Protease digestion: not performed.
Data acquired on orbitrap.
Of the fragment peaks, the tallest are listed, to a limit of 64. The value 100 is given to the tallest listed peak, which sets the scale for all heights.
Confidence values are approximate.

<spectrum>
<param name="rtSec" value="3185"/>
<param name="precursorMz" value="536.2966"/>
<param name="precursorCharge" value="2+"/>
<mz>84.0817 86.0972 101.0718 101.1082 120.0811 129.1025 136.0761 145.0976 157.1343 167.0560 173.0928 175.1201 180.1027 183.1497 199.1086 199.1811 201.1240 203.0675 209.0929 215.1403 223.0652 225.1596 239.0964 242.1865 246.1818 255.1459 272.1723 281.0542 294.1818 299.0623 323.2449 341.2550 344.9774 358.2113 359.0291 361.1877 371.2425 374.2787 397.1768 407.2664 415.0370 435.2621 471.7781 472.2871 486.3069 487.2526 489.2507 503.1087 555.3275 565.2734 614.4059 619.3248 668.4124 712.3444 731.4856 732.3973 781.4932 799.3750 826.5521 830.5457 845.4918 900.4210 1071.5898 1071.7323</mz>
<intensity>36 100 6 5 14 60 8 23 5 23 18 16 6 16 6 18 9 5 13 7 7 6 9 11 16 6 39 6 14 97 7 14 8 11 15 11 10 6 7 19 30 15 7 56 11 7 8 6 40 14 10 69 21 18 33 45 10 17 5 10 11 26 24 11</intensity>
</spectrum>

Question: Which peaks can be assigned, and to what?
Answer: imm. L/I = 86.0972; y5 = 619.3248; y4 = 472.2871; y6 = 732.3973; y5-CH4SO = 555.3275; y2 = 272.1723; parent = 1071.5898; y6-CH4SO = 668.4124; y1 = 175.1201; b4-H2O = 435.2621; b2-H2O = 209.0929; y7 = 845.4918; y7-CH4SO = 781.4932; y3 = 371.2425; y8 2+ = 471.7781; a2 = 199.1086; y2-NH3 = 255.1459

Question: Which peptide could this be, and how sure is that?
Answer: EPIIM[Oxidation]TVPR
Posterior probability: 0.99
Probably co-isolated: KLVPFLKKV, charge 2, m/z 536.37; its peaks: b2 = 242.1865; y2 = 246.1818; b3 = 341.2550; y3 = 374.2787; y6 = 731.4856; b7 = 826.5521